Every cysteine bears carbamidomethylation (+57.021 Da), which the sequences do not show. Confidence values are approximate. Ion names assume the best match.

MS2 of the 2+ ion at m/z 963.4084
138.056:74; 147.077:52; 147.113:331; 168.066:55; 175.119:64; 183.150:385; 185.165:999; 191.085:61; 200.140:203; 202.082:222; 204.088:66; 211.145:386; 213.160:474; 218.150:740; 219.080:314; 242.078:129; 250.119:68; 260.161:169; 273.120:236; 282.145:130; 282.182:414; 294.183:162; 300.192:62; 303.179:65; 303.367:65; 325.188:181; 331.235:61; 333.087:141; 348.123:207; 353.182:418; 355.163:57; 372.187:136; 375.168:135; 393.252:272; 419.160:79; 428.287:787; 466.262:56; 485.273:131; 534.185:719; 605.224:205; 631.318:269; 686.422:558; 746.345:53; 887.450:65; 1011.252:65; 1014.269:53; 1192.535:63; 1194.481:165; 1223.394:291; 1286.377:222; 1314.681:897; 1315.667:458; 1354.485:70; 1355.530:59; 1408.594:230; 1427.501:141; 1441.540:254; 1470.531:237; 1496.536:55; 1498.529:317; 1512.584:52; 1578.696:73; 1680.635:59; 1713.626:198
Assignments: 175.119 (y1 +R), 303.179 (y2 +Q), 631.318 (y6), 746.345 (y7 +N[+0.9840]), 1192.535 (y11), 1408.594 (y13 +DT), 1578.696 (y15 +AV), 219.080 (b2 +M[+15.9949]A), 348.123 (b3 +E), 419.160 (b4 +A), 355.163 (b4-64), 191.085 (a2)
Candidate sequences:
1. M[+15.9949]AEAVDTSEMVN[+0.9840]GAAEQR (80%)
Neutral mass: 1924.802 Da

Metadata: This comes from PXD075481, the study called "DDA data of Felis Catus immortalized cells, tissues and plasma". Biological source: Felis catus. The sample: material: brain tissue; health: healthy. Protein digestion was performed with trypsin. Run on Q Exactive HF, fragmented with HCD.